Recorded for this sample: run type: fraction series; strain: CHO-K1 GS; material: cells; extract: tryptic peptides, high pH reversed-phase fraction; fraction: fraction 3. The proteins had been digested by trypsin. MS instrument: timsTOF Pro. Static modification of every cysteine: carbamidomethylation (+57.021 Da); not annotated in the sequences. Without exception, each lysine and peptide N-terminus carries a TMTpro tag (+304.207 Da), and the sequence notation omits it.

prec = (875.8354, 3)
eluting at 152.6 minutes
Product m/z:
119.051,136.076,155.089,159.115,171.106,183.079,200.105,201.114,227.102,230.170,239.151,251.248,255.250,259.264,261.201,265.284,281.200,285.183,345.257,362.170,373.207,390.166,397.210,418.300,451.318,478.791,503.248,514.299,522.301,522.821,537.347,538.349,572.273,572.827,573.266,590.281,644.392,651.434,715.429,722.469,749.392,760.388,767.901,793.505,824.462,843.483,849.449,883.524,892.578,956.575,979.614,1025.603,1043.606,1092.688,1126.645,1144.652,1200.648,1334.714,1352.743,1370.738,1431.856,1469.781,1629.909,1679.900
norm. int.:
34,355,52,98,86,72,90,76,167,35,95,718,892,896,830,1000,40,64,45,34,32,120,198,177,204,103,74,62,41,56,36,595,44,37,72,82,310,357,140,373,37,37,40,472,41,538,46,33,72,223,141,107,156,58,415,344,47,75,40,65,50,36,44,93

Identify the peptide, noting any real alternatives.
1) LPEAQLSTPEYISVAALSK (prob. 0.99)

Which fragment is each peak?
451.32 is y(1) | 538.35 is y(2) | 651.43 is y(3) | 722.47 is y(4) | 793.51 is y(5) | 892.58 is y(6) | 979.61 is y(7) | 1092.69 is y(8) | 418.30 is b(1) | 644.39 is b(3) | 715.43 is b(4) | 843.48 is b(5) | 956.58 is b(6) | 1043.61 is b(7) | 1144.65 is b(8) | 1370.74 is b(10) | 1025.60 is b(7)-H2O | 1126.65 is b(8)-H2O | 1352.74 is b(10)-H2O | 227.10 is internal-PE | 390.17 is internal-PEY | 503.25 is internal-PEYI | 590.28 is internal-PEYIS | 136.08 is immonium Y

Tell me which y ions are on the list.
y1, y2, y3, y4, y5, y6, y7 and y8.

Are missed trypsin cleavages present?
Missed cleavages: none.

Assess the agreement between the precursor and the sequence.
Taking 875.8380 as the calculated m/z, the error equals -3.0 ppm.